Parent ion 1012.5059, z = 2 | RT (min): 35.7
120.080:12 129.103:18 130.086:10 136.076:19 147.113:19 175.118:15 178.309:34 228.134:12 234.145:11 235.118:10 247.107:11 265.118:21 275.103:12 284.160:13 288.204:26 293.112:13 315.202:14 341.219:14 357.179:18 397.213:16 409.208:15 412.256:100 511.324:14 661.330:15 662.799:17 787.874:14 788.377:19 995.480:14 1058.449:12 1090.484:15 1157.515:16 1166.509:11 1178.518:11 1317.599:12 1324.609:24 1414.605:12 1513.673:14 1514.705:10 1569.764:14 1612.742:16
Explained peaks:
412.26 y4
136.08 imm Y
147.11 y1
129.10 a2
357.18 b4
1612.74 b15
1513.67 b14
315.20 y3
511.32 y5
1414.61 b13
228.13 b3
130.09 y1-NH3
Assignment: VGAEVDEGEDYIHVVPPAK
Probability: 0.90
Mods: none
Calculated monoisotopic mass: 2022.9898 Da
Intensity explained: 38%
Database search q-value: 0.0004
Neutral mass: 2022.997 Da

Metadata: Enzyme: trypsin. Setup: Orbitrap Fusion Lumos, HCD.